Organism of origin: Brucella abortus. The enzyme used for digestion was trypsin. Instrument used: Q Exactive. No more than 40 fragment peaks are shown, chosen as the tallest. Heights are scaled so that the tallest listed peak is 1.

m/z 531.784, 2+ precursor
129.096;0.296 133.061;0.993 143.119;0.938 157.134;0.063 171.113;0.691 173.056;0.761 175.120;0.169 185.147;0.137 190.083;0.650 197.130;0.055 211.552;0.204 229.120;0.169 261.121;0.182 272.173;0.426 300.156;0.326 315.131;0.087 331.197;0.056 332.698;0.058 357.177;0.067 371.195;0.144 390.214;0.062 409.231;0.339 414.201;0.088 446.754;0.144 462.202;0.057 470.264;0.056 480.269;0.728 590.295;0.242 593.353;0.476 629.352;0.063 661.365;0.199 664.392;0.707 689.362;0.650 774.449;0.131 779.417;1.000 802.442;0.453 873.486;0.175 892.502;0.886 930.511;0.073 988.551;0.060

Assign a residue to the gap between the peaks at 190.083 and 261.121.
The spacing of 71.038 matches alanine (A), whose residue mass is 71.037.

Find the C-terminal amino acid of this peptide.
Asparagine (N)

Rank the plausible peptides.
KFGGEAVLAGN 0.99

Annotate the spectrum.
133.061 -> y1; 190.083 -> y2; 261.121 -> y3; 390.214 -> b4; 590.295 -> b6; 689.362 -> b7; 802.442 -> b8; 873.486 -> b9; 930.511 -> b10; 173.056 -> y2-NH3; 357.177 -> y4-NH3; 661.365 -> a7; 774.449 -> a8; 300.156 -> int(EAV); 315.131 -> int(GGEA)

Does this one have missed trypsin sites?
1 left uncut: after K1.